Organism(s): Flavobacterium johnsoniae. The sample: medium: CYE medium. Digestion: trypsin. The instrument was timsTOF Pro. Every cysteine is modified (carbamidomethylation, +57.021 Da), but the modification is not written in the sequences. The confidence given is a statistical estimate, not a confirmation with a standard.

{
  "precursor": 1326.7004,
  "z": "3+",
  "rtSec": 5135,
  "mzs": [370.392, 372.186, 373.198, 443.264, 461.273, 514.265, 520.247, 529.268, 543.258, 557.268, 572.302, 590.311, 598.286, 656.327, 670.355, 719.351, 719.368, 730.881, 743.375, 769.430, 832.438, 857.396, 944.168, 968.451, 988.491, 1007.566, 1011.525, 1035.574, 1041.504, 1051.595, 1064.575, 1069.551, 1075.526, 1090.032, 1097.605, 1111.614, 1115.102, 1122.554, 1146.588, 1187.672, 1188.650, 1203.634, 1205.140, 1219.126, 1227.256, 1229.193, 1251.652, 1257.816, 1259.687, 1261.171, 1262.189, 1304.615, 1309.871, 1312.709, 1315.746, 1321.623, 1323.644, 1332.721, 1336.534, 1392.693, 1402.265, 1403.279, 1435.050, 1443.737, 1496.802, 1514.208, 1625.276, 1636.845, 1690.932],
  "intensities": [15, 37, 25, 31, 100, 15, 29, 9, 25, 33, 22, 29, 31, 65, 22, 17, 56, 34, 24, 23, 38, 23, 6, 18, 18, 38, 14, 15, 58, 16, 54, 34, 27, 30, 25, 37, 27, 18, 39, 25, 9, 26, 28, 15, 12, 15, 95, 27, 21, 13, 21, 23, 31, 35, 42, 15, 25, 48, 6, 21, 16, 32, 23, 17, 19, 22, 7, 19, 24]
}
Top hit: ASNVVTSSELSTYAILNTNNLVLLEGSLELIEENLSK
Probability: 90%
Next best: -
Calculated mass: 3977.0732 Da
Explained intensity: 24%
Backbone bonds with an ion: 11 of 36
Neutral mass: 3977.079 Da
Assigned peaks: 372.186 [b4+] | 443.264 [y4-H2O+] | 461.273 [y4+] | 529.268 [y9-NH3++] | 572.302 [b6+] | 590.311 [y5+] | 719.351 [y6+] | 730.881 [y13++] | 832.438 [y7+] | 857.396 [b9-H2O+] | 988.491 [b10+] | 1075.526 [b11+] | 1187.672 [y10+] | 1321.623 [b13-H2O+] | 1443.737 [y13-NH3+] | 1636.845 [b16+]